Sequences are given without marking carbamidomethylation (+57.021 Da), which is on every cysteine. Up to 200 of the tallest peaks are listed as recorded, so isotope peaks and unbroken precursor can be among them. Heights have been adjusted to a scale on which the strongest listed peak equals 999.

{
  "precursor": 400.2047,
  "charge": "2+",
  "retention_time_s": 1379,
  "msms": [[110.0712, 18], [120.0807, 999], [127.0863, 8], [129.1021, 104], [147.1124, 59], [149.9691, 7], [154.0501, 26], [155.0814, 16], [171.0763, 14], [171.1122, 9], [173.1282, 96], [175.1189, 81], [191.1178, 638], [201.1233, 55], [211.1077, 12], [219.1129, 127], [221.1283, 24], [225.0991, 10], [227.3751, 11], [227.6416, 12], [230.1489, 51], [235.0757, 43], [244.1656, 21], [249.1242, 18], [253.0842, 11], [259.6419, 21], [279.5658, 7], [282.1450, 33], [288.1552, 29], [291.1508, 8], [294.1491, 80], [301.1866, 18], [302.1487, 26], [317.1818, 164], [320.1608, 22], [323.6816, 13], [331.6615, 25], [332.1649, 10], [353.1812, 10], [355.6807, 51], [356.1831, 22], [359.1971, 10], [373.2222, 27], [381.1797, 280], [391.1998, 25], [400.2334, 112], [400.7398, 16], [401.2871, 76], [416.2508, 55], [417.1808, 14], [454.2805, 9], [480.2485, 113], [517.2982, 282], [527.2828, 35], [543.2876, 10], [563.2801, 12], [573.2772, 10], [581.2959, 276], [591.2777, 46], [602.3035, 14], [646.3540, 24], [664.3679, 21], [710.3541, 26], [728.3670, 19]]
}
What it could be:
1) AFTVSM[Oxidation]K [99%]
Modifications: oxidation on M6; Calculated monoisotopic mass: 798.3946 Da; Precursor mass error: +0.3 ppm; Share of listed intensity explained: 83%; Bonds covered: 6 of 6; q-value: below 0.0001; Species: Homo sapiens; Order taken from the database: none
Fragment ions: F immonium = 120.0807, y1-H2O = 129.1021, y1 = 147.1124, int(TV-CO) = 173.1282, a2 = 191.1178, int(TV) = 201.1233, b2 = 219.1129, int(FT-CO) = 221.1283, y2-CH4SO = 230.1489, int(SM[Oxidation]) = 235.0757, int(FT) = 249.1242, y5-H2O 2+ = 282.1450, int(TVS) = 288.1552, y5 2+ = 291.1508, y2 = 294.1491, b3-H2O = 302.1487, y3-CH4SO = 317.1818, b3 = 320.1608, y6-H2O 2+ = 355.6807, y6-H2O 2+ isotope = 356.1831, y3 = 381.1797, parent-H2O 2+ = 391.1998, y4-CH4SO = 416.2508, y4 = 480.2485, y5-CH4SO = 517.2982, y5-H2O = 563.2801, y5 = 581.2959, y6-CH4SO = 664.3679, y6-H2O = 710.3541, y6 = 728.3670

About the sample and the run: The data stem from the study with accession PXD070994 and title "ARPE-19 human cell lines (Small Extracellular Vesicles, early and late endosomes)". organism=Homo sapiens. Sample details: strain: ARPE-19; material: late endosomes; genotype: wild type. Cleaved with trypsin. Instrument: Q Exactive HF.